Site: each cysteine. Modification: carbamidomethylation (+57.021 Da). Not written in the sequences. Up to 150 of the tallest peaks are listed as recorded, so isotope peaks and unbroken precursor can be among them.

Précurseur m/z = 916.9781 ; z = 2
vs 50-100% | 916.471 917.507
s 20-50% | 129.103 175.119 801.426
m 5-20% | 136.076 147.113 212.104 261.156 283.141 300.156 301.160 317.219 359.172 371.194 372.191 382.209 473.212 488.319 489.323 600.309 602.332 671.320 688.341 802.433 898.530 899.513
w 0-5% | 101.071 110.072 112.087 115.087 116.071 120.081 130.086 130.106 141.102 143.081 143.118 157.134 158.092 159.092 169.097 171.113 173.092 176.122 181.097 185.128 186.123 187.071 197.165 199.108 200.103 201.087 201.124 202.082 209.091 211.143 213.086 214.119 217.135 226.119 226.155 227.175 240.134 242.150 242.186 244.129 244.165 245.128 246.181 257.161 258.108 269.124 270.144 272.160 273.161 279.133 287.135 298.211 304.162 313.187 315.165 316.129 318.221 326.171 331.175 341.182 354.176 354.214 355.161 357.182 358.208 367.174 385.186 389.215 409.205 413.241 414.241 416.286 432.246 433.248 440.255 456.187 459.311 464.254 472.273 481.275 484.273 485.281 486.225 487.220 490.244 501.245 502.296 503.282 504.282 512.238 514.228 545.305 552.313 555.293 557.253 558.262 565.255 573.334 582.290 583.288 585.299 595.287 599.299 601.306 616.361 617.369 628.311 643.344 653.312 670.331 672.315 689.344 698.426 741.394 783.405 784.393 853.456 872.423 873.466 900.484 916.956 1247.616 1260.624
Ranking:
1) KIENNGFQESLALQNK (prob. 90%)
Modified residues: none
Intensity explained: 10%
Bonds covered: 6 of 15
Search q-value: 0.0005
Taxon: Neurospora crassa
Observed mass: 1831.942 Da
Labelled peaks:
- 147.113: y1 +K
- 261.156: y2 +N
- 389.215: y3 +Q
- 502.296: y4 +L
- 573.334: y5 +A
- 242.186: b2 +KI
- 1260.624: b11
- 129.103: y1-H2O
- 130.086: y1-NH3
- 244.129: y2-NH3
- 372.191: y3-NH3
- 582.290: b5-NH3
- 101.071: Imm-Q
- 120.081: Imm-F
- 130.106: y1-H2O isotope

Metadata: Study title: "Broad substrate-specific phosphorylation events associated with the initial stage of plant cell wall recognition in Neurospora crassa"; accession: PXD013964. Organism(s): Neurospora crassa. Sample details: strain: FGSC 2489; genotype: wild type; medium: Vogel's salts, pre-grown on 2% sucrose; treatment: D-galacturonic acid + L-rhamnose; dose: 1 mM each; time: 2 minute. The protein sample was treated with trypsin for digestion. Analysis was carried out on Q Exactive.